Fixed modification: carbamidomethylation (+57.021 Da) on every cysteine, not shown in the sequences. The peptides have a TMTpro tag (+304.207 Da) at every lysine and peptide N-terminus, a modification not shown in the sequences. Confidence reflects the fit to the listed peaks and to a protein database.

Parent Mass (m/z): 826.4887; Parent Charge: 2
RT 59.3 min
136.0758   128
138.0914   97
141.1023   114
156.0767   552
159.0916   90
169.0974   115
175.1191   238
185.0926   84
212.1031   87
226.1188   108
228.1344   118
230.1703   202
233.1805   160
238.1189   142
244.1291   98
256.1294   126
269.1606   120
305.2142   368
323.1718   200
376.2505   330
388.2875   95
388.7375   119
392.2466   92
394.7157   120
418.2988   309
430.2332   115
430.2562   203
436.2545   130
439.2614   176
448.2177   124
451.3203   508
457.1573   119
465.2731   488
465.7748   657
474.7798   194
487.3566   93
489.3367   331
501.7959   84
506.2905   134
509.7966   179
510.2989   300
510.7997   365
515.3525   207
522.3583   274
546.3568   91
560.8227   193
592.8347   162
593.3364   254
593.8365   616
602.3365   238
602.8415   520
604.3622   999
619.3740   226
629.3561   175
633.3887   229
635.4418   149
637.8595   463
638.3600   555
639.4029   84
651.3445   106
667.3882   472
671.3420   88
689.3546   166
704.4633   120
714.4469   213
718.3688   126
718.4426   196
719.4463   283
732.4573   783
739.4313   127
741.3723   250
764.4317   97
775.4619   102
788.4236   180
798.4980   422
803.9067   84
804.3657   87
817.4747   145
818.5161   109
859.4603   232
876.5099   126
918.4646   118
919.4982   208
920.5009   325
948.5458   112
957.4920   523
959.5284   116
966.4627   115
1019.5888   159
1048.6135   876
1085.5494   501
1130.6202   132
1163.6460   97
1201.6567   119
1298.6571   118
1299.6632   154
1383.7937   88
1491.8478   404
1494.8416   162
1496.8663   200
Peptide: ALDPGCVIAK - very high
PTMs: only the fixed ones
Calculated mass: 1650.9624 Da
Mass error: +0.3 ppm
Explained intensity: 20%
Protein: Acetyl-CoA carboxylase 1 (Acaca, Q5SWU9)
Location: 807-816
Organism: Mus musculus
Termini: one end was not made by the enzyme
Peaks accounted for: 604.3622: b3; 1048.6135: y7; 451.3203: y1; 305.2142: cleaved tag; 489.3367: b2; 376.2505: b1; 522.3583: y2; 439.2614: y5-NH3 2+; 635.4418: y3; 1130.6202: b8; 1201.6567: b9; 918.4646: b6; 1163.6460: y8

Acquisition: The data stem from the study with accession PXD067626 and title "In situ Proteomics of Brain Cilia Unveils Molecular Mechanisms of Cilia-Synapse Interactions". Material from Mus musculus was analysed. Sample conditions: extract: streptavidin-enriched biotinylated proteins; fraction: fraction 8. Enzymatic digestion was performed using trypsin. Fragmentation type: HCD.